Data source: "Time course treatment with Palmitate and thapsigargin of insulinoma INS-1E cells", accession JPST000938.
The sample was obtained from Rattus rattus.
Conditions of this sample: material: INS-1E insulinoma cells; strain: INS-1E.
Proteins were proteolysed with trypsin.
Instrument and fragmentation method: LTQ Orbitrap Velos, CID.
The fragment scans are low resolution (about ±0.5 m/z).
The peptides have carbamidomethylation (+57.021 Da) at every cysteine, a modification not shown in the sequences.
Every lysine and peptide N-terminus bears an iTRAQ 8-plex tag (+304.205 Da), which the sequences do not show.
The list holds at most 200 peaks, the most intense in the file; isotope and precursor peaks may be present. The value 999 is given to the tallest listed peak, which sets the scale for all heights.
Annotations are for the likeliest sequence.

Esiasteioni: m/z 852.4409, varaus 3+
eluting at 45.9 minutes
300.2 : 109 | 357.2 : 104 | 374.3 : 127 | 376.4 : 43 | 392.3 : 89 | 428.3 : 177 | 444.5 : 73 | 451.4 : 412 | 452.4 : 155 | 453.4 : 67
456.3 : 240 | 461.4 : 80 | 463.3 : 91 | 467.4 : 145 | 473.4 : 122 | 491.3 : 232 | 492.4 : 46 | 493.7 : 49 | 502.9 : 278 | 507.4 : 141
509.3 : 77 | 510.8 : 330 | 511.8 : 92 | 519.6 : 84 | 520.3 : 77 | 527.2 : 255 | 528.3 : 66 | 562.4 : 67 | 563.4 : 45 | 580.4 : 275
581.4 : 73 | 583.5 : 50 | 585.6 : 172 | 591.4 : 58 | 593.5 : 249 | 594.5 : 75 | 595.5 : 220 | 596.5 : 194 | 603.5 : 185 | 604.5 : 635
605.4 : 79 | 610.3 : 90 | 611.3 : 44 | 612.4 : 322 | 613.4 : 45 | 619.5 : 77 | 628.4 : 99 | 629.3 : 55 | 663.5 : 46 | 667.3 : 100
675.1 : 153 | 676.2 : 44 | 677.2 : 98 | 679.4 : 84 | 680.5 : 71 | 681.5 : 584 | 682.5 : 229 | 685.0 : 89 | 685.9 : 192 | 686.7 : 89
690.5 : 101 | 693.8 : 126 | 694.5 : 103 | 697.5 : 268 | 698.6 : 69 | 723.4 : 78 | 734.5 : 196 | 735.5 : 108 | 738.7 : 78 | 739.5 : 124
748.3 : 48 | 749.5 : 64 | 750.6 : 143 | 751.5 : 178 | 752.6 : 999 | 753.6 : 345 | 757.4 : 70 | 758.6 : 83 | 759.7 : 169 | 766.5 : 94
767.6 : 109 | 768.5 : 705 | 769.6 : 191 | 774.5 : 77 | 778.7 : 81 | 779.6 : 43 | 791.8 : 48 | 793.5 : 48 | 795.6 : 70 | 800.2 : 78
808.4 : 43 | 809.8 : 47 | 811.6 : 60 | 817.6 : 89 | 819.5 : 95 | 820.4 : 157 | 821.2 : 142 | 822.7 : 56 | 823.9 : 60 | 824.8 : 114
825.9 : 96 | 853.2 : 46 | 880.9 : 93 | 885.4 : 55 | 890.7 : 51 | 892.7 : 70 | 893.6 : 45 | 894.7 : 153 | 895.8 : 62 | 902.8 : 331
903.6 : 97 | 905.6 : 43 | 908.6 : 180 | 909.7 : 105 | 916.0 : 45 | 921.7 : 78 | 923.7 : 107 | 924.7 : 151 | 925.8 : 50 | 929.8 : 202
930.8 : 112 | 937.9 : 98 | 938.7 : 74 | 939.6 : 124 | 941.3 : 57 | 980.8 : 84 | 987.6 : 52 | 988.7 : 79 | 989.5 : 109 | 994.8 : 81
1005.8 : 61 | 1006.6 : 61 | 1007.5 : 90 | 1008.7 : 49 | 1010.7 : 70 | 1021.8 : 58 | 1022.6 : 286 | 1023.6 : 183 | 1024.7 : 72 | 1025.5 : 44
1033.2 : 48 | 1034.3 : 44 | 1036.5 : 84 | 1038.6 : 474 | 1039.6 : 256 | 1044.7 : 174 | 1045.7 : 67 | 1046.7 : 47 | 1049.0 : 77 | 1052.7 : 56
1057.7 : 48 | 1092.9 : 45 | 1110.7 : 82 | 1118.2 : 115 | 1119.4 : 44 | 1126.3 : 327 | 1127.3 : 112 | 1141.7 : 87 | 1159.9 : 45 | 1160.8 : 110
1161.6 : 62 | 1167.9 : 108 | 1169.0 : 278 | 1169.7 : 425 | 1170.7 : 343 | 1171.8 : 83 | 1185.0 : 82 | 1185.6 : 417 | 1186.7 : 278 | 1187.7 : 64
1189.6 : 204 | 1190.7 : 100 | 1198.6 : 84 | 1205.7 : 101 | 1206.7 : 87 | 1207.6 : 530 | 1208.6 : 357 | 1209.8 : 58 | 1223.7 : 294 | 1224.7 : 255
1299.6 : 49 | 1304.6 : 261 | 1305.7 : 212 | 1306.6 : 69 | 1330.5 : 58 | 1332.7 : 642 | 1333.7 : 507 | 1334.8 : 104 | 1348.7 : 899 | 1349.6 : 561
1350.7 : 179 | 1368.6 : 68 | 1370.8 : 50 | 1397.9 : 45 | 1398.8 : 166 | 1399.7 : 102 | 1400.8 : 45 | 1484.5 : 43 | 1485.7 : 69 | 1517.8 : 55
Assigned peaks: nothing assigned
Rank 1: not identified